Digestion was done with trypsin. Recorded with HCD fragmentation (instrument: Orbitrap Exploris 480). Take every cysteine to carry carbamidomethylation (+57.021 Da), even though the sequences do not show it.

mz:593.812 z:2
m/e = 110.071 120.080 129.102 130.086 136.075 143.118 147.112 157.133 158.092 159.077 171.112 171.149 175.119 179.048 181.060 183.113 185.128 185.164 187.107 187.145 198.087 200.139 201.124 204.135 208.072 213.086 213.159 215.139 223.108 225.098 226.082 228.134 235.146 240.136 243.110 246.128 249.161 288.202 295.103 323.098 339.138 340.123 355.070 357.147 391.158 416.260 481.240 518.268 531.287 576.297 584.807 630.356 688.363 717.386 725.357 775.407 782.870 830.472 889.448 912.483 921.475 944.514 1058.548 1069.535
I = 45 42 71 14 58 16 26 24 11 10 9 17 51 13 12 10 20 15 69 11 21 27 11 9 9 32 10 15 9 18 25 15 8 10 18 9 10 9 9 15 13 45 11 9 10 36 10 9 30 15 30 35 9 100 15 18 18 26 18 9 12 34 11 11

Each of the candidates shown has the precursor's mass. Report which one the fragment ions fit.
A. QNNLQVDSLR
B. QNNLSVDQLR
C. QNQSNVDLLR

Which one? B, QNNLSVDQLR.

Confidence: secure
Marked peaks: y1-NH3 158.092, y1 175.119, b2-H2O 225.098, b2-NH3 226.082, b2 243.110, y2 288.202, b3-H2O 339.138, b3-NH3 340.123, b3 357.147, y3 416.260, y4 531.287, parent-H2O++ 584.807, y5 630.356, y6 717.386, y7 830.472, y8 944.514, y9 1058.548